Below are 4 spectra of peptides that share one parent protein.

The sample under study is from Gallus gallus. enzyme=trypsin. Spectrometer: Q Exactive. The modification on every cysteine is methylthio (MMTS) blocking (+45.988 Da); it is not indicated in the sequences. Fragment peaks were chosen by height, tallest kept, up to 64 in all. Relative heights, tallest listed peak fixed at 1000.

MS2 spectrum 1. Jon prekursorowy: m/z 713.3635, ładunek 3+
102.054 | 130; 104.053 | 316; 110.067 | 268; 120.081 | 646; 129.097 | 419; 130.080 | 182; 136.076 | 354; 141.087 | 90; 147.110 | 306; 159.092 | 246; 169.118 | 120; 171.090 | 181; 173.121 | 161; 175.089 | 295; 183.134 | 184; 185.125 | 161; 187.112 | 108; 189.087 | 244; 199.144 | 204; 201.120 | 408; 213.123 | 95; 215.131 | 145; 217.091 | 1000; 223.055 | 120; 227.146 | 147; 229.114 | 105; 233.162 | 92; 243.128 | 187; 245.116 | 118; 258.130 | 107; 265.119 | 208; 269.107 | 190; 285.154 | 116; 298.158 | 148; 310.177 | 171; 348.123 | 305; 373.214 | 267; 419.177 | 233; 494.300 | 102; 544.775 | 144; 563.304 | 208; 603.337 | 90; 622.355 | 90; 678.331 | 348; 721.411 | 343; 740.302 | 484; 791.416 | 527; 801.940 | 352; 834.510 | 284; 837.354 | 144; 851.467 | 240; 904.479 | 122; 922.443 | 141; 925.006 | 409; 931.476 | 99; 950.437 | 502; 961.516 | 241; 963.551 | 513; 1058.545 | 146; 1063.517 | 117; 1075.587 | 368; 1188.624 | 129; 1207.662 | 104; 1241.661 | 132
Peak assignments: 147.110 -> y1, 563.304 -> y5, 678.331 -> y6, 791.416 -> y7, 961.516 -> y9, 1188.624 -> y11, 269.107 -> b2, 740.302 -> b6, 837.354 -> b7, 419.177 -> b7 2+, 950.437 -> b8, 1063.517 -> b9, 1058.545 -> y10-NH3, 922.443 -> a8, 285.154 -> internal-LNG, 102.054 -> immonium E, 104.053 -> immonium M
Best candidate: MHLQDDPLLNGLLDSSELK (0.99)

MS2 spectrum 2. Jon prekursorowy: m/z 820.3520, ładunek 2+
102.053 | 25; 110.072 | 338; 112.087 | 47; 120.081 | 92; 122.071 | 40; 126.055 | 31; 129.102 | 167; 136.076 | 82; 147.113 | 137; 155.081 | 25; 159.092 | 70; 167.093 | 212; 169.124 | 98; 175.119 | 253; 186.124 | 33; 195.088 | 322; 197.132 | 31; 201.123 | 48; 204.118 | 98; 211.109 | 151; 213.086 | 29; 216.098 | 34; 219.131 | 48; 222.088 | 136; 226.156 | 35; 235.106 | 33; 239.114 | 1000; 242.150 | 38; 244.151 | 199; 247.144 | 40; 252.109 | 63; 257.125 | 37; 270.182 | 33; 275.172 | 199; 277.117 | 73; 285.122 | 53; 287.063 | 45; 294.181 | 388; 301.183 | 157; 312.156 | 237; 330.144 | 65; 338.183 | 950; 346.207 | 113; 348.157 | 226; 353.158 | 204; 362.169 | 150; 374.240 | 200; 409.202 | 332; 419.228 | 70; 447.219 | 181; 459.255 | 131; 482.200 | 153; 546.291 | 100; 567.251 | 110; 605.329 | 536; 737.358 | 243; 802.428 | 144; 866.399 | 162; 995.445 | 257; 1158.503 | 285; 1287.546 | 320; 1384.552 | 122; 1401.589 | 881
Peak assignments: 175.119 -> y1, 338.183 -> y2, 567.251 -> y5, 737.358 -> y7, 866.399 -> y8, 995.445 -> y9, 1158.503 -> y10, 1287.546 -> y11, 1401.589 -> y12, 239.114 -> b2, 353.158 -> b3, 482.200 -> b4, 1384.552 -> y12-NH3, 252.109 -> internal-HN, 110.072 -> immonium H, 112.087 -> immonium R-NH3, 136.076 -> immonium Y
Best candidate: THNEYEEGLGGDYR (0.99)

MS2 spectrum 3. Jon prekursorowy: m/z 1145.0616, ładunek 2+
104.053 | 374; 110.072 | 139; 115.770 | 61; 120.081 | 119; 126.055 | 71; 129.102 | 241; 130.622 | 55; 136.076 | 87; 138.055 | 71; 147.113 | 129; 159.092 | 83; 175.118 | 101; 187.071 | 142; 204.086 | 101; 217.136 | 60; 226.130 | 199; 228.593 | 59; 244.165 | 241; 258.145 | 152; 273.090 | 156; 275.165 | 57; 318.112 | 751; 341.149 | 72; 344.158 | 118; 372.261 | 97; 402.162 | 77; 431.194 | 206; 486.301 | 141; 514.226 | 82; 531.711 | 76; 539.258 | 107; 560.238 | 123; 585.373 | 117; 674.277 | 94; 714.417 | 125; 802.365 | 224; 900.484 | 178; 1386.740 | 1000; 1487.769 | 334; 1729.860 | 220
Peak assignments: 147.113 -> y1, 244.165 -> y2, 372.261 -> y3, 486.301 -> y4, 585.373 -> y5, 714.417 -> y6, 900.484 -> y7, 1386.740 -> y11, 1487.769 -> y12, 1729.860 -> y14, 187.071 -> b2, 318.112 -> b3, 431.194 -> b4, 560.238 -> b5, 674.277 -> b6, 129.102 -> y1-H2O, 344.158 -> internal-NQT, 104.053 -> immonium M, 120.081 -> immonium F, 159.092 -> immonium W
Best candidate: DAMIENQTPELFWEVNKPK (0.99)

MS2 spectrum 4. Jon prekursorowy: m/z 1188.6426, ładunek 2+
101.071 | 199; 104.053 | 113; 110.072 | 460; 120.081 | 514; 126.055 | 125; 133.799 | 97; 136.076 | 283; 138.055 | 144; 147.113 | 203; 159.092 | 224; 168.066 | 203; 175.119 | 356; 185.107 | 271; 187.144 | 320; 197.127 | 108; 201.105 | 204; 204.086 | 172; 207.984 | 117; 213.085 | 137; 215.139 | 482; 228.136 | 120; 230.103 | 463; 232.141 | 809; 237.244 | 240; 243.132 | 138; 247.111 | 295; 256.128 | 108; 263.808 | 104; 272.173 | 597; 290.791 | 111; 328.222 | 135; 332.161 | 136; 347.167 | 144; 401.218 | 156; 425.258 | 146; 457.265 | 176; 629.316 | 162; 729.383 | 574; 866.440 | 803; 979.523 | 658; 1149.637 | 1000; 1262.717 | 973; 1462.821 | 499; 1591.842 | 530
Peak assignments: 175.119 -> y1, 272.173 -> y2, 401.218 -> y3, 729.383 -> y7, 866.440 -> y8, 979.523 -> y9, 1149.637 -> y11, 1262.717 -> y12, 1462.821 -> y14, 215.139 -> b2, 328.222 -> b3, 457.265 -> b4, 629.316 -> b6, 197.127 -> b2-H2O, 187.144 -> a2, 243.132 -> internal-LE, 110.072 -> immonium H
Best candidate: TLLEGDGVESIIGIIHGSLAEPR (0.99)

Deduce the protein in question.
Fatty acid synthase (FASN, P12276).